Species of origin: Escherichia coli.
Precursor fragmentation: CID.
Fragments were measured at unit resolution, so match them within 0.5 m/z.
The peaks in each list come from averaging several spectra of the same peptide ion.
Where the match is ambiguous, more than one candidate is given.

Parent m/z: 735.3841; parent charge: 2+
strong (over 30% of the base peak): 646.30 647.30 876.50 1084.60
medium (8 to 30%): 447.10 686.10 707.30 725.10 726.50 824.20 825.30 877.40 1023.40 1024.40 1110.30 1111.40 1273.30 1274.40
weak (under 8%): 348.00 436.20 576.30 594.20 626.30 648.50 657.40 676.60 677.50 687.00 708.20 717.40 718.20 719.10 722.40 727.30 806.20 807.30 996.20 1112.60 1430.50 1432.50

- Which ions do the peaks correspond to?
  436.20	y4
646.30	y6 +PI
876.50	y8 +MV
1023.40	y9 +F
1110.30	y10 +S
1273.30	y11 +Y
686.10	y12^2+ +P
447.10	b4
594.20	b5 +F
725.10	b6 +M
824.20	b7 +V
576.30	b5-H2O
707.30	b6-H2O
806.20	b7-H2O
726.50	prec-H2O^2+
647.30	y6 M+1
708.20	b6-H2O M+1
807.30	b7-H2O M+1
825.30	b7 M+1
877.40	y8 M+1
1024.40	y9 M+1
1111.40	y10 M+1
1274.40	y11 M+1

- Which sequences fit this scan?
  VPYSFMVPIFGGR
Match confidence: 0.99

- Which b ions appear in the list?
  b4, b5, b6 and b7.

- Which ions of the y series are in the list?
  y4, y6, y8, y9, y10, y11 and y12.